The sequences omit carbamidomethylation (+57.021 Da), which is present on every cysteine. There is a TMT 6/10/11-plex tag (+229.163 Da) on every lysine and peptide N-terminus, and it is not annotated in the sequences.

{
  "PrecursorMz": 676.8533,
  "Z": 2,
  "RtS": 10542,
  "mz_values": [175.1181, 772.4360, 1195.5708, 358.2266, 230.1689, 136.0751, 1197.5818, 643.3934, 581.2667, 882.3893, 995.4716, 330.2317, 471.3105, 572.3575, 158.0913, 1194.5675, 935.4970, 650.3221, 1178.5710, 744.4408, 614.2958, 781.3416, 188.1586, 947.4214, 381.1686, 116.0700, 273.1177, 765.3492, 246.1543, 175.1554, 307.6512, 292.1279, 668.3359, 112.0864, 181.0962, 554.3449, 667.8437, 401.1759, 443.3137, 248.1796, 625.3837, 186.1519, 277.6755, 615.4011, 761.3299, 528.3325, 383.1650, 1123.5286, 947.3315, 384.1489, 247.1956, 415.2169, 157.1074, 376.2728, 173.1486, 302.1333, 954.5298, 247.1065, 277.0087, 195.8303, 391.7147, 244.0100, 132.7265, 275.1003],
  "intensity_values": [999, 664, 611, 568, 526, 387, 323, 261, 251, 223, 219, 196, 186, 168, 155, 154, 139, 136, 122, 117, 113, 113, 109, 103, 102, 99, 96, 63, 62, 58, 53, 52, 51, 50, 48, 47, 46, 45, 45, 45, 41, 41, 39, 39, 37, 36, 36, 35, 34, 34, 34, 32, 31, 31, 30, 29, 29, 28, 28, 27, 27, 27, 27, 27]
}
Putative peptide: QLTAEYQDR
Confidence: high, 99%
Other contenders: none
Modifications: only the fixed ones
Elemental formula: C55[13C]4H94N15[15N]O20
Monoisotopic mass: 1351.6935 Da
Explained intensity: 69%
Backbone bonds with an ion: 7 of 8
Taxon: Chlamydomonas reinhardtii
Order not shown by the fragments: Q7-D8
Identified fragments:
| m/z | ion |
|---|---|
| 112.0864 | imm(R-NH3) |
| 136.0751 | imm(Y) |
| 157.1074 | y1-H2O |
| 158.0913 | y1-NH3 |
| 175.1181 | y1 |
| 230.1689 | intact tag |
| 273.1177 | y2-NH3 |
| 292.1279 | int YQ |
| 302.1333 | int TAE |
| 330.2317 | a1 |
| 358.2266 | b1 |
| 401.1759 | y3-NH3 |
| 415.2169 | int LTAE |
| 443.3137 | a2 |
| 471.3105 | b2 |
| 554.3449 | b3-H2O |
| 572.3575 | b3 |
| 581.2667 | y4 |
| 615.4011 | a4 |
| 625.3837 | b4-H2O |
| 643.3934 | b4 |
| 667.8437 | precursor-H2O 2+ |
| 668.3359 | precursor-NH3 2+ |
| 744.4408 | a5 |
| 772.4360 | b5 |
| 781.3416 | y6 |
| 882.3893 | y7 |
| 935.4970 | b6 |
| 995.4716 | y8 |
| 1178.5710 | b8 |

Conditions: Sample organism: Chlamydomonas reinhardtii. Experimental condition: method: TMT 6-plex, Q Exactive Plus. Digestion was done with trypsin. MS2 fragmentation method: HCD.